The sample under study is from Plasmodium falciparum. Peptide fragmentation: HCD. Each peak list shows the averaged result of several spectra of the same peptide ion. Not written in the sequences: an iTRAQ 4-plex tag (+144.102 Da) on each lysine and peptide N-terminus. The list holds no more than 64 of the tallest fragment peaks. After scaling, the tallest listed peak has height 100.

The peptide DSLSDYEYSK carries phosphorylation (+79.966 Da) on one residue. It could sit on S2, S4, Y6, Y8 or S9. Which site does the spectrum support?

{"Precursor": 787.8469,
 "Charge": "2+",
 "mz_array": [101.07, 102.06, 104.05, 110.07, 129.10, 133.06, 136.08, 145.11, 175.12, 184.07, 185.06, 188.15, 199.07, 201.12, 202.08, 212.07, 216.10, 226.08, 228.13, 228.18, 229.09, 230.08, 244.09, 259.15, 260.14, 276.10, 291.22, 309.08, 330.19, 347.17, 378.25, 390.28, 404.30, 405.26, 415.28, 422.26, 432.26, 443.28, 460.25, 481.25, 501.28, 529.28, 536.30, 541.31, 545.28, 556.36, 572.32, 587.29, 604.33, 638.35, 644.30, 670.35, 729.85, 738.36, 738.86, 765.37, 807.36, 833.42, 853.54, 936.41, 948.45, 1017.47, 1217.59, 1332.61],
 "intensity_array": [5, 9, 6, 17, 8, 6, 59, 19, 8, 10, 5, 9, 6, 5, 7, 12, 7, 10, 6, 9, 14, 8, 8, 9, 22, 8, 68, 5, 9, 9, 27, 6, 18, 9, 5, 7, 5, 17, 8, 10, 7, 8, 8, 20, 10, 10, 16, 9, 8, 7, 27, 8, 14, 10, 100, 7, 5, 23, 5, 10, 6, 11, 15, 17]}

The modification sits at S4, so the peptide is DSLS(ph)DYEYSK. The assignment to S4 agrees with b2 at 347.17 and b3 at 460.25, while the assignment to S2 does not. Looking at y5 at 833.42 and y6 at 948.45, the match is with S4, not with Y6. On the basis of y3 at 541.31, y4 at 670.35 and y5 at 833.42, the site that fits is S4, not Y8.

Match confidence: 0.99
Matched peaks: 291.22 -> y1, 378.25 -> y2, 541.31 -> y3, 670.35 -> y4, 833.42 -> y5, 948.45 -> y6, 260.14 -> b1, 347.17 -> b2, 460.25 -> b3, 1017.47 -> y7-H3PO4, 1217.59 -> y9-H3PO4, 529.28 -> b4-H3PO4, 644.30 -> b5-H3PO4, 807.36 -> b6-H3PO4, 936.41 -> b7-H3PO4, 432.26 -> a3, 738.86 -> parent-H3PO4²⁺, 201.12 -> internal SL, 102.06 -> E immonium, 136.08 -> Y immonium, 145.11 -> tag ion